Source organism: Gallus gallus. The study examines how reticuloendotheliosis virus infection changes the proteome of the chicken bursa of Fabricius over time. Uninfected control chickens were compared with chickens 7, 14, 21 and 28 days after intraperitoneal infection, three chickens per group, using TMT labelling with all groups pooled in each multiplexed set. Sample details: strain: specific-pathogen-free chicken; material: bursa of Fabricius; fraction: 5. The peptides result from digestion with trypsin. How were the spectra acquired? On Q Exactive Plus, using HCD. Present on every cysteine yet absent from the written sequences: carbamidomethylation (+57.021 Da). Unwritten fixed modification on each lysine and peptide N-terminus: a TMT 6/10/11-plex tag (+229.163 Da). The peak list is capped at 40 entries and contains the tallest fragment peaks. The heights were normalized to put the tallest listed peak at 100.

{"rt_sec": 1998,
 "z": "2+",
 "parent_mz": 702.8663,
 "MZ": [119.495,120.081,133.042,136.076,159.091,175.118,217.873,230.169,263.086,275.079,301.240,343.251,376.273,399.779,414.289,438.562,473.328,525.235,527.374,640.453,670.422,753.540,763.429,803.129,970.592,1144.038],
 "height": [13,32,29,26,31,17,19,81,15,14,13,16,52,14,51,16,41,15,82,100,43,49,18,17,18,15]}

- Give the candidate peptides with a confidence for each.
  ALLLLCGGDDE
Conf.: confident

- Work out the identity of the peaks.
  263.086: y2+ | 414.289: b2+ | 527.374: b3+ | 640.453: b4+ | 753.540: b5+ | 970.592: b7+ | 275.079: internal CGG | 133.042: imm C(cam) | 230.169: intact tag

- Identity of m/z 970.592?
  The peak at m/z 970.592 is assigned to b7+, which represents the first 7 residues (ALLLLCG), charge 1+.

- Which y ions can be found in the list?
  y2.

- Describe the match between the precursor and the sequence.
  Computed m/z 702.8657, giving +0.8 ppm error.

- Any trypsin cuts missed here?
  It has none.